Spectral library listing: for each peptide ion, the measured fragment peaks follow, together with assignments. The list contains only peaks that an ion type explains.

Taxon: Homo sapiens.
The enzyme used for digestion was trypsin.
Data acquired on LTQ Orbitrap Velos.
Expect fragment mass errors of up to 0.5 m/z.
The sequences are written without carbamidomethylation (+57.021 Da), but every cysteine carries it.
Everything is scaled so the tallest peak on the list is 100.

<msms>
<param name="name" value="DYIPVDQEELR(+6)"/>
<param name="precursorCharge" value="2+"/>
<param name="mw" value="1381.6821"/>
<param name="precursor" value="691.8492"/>
<mz>251.0 279.0 392.1 393.1 496.3 552.8 795.3 796.3 991.4 992.4 1104.5 1105.5</mz>
<ab>14.7 17.6 17.0 2.5 53.8 21.0 5.0 1.8 100.0 37.9 3.7 1.9</ab>
<ion>"a2+" "b2+" "b3+" "b3+ iso1" "y8++" "y9++" "y6+" "y6+ iso1" "y8+" "y8+ iso1" "y9+" "y9+ iso1"</ion>
</msms>
Assignment confidence: confident

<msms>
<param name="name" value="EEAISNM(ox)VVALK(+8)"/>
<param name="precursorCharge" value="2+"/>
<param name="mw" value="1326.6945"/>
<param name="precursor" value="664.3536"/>
<mz>241.1 259.1 268.3 312.2 330.1 339.3 415.2 425.2 438.3 443.2 499.8 512.2 535.3 537.4 655.5 684.4 773.3 798.4 799.5 867.4 872.4 885.5 886.5 890.3 971.4 989.4 990.4 998.6 999.5 1042.5 1060.5 1069.6 1070.6 1155.5 1173.5 1174.5</mz>
<ab>1.9 2.7 3.3 6.0 6.2 16.1 2.9 8.7 8.0 7.0 8.8 4.7 10.8 4.1 8.6 3.4 3.9 14.2 3.4 2.5 7.1 100.0 21.3 2.6 10.3 7.3 2.4 11.8 3.6 6.5 2.8 9.6 3.4 10.0 10.6 5.7</ab>
<ion>"b2-H2O+" "b2+" "y2+" "b3-H2O+" "b3+" "y3+" "a4+" "b4-H2O+" "y4+" "b4+" "y9++" "b5-H2O+" "y10++" "y5+" "prec-H2O++" "y6+" "b7-H2O+" "y7+" "y7+ iso1" "y8-H2O+" "b8-H2O+" "y8+" "y8+ iso1" "b8+" "b9-H2O+" "b9+" "b9+ iso1" "y9+" "y9+ iso1" "b10-H2O+" "b10+" "y10+" "y10+ iso1" "b11-H2O+" "b11+" "b11+ iso1"</ion>
</msms>
Assignment confidence: confident

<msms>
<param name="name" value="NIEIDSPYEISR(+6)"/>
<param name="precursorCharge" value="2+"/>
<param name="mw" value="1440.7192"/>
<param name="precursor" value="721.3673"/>
<mz>211.1 228.0 268.1 340.1 357.1 358.1 364.1 381.2 420.2 470.2 510.3 585.2 607.6 664.4 672.3 712.1 770.3 857.3 858.3 954.3 972.4 973.4 1061.4 1067.4 1085.4 1086.6 1174.4 1196.4 1214.4 1215.5 1261.4</mz>
<ab>3.4 15.1 8.5 4.3 32.0 4.0 5.1 7.7 3.7 22.8 4.4 16.8 13.8 15.0 24.2 46.6 44.0 54.0 4.9 9.8 100.0 6.3 6.2 7.8 59.8 3.4 13.8 9.5 84.9 5.5 3.7</ab>
<ion>"b2-NH3+" "b2+" "y2+" "b3-NH3+" "b3+" "b3+ iso1" "y3-NH3+" "y3+" "y7-H2O++" "b4+" "y4+" "b5+" "y10++" "y11++" "b6+" "prec-H2O++" "y6+" "y7+" "y7+ iso1" "y8-H2O+" "y8+" "y8+ iso1" "b9+" "y9-H2O+" "y9+" "y9+ iso1" "b10+" "y10-H2O+" "y10+" "y10+ iso1" "b11+"</ion>
</msms>
Assignment confidence: confident